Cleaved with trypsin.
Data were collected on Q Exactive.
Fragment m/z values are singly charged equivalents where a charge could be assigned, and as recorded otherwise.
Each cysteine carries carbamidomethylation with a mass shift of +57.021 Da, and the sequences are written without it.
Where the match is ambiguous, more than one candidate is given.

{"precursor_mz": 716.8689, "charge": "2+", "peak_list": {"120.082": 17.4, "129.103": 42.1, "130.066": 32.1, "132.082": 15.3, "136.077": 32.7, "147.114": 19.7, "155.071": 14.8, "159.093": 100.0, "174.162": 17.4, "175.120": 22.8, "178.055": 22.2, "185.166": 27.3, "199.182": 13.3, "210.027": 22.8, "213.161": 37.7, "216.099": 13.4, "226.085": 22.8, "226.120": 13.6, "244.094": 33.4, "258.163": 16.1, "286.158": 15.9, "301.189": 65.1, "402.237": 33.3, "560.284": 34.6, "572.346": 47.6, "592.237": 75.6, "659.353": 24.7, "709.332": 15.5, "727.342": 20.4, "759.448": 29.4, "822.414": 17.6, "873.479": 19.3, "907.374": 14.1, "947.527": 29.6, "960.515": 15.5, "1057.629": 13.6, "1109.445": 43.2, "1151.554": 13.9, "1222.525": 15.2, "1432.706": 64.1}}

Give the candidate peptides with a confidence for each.
ENLETSPFITPGK
How sure: 99%

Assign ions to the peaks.
120.082 immonium F | 129.103 y1-H2O | 147.114 y1 | 216.099 a2 | 226.085 b2-H2O | 244.094 b2 | 301.189 y3 | 402.237 y4 | 759.448 y7 | 947.527 y9

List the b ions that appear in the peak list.
b2.

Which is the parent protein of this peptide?
Rho GTPase-activating protein 35 (ARHGAP35, Q9NRY4), residues 438 to 450.

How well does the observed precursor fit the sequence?
A theoretical m/z of 716.8696 puts the error at -0.9 ppm.

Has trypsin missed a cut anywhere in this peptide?
No site was missed.